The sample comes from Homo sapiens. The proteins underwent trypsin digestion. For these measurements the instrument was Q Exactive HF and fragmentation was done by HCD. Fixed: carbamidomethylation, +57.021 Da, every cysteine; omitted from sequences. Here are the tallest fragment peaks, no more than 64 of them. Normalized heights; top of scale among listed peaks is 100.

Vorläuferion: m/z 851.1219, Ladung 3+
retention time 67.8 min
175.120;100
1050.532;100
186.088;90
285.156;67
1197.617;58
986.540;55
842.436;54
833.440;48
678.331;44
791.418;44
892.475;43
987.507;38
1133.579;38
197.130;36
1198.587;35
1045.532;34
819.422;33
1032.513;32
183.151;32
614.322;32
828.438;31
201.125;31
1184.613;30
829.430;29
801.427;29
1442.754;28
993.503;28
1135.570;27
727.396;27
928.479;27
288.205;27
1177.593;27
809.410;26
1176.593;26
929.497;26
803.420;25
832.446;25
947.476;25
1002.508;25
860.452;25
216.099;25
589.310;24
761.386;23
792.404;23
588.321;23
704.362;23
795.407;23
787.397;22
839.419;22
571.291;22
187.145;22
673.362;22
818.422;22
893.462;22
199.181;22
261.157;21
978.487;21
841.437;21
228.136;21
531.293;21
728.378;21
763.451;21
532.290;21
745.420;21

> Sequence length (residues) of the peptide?
Peptide length = 23 residues.

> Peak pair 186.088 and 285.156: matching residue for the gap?
The separation is 99.068, consistent with valine (V) at residue mass 99.068.

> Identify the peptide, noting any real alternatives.
GQVVGFISQEPVLFGTTIM(ox)ENIR
Match confidence: 99%

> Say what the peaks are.
175.120 [y1+]; 288.205 [y2+]; 531.293 [y4+]; 678.331 [y5+]; 791.418 [y6+]; 892.475 [y7+]; 993.503 [y8+]; 1050.532 [y9+]; 1197.617 [y10+]; 818.422 [y14++]; 186.088 [b2+]; 285.156 [b3+]; 588.321 [b6+]; 1045.532 [b10+]; 986.540 [y9-CH4SO+]; 1032.513 [y9-H2O+]; 809.410 [y14-H2O++]; 571.291 [b6-NH3+]

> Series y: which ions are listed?
y1, y2, y4, y5, y6, y7, y8, y9, y10 and y14.